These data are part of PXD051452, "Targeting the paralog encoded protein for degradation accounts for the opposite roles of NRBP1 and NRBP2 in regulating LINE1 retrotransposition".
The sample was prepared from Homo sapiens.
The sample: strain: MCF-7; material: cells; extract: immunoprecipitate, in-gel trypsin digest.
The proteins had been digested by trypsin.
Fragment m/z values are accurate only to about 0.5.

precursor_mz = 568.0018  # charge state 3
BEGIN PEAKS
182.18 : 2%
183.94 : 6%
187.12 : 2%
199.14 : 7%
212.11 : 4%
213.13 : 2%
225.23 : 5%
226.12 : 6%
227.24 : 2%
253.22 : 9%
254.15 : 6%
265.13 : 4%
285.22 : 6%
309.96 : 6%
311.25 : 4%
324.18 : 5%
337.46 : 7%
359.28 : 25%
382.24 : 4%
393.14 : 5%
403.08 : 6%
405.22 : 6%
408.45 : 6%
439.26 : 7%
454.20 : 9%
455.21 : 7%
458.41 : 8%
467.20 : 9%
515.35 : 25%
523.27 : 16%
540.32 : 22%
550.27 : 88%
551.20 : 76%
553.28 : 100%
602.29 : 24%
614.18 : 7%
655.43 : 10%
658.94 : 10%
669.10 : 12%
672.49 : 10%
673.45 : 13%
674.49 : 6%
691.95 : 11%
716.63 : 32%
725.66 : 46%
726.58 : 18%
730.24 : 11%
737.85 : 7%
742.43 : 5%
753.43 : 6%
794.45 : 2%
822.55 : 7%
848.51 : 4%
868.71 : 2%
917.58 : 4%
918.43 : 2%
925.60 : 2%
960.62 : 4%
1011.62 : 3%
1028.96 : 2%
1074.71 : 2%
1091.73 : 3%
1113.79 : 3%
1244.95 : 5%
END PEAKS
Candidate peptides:
#1 [Delta:H(2)C(2)]-LLIYKASTLASGVPSR 0.85
Modifications: an acetaldehyde adduct on the N-terminus; Bond coverage: 9 of 15; Order not shown by the fragments: L1-L2, Y4-K5, A6-S7, T8-L9, P14-R16
Fragment assignments:
m/z 225.23: a2
m/z 253.22: b2
m/z 359.28: y3
m/z 408.45: b7++
m/z 458.41: y4
m/z 515.35: y5
m/z 523.27: y11++
m/z 602.29: y6
m/z 655.43: y7-H2O
m/z 669.10: y13++
m/z 672.49: b13++
m/z 673.45: y7
m/z 674.49: y7 13C
m/z 716.63: y14-H2O++
m/z 725.66: y14++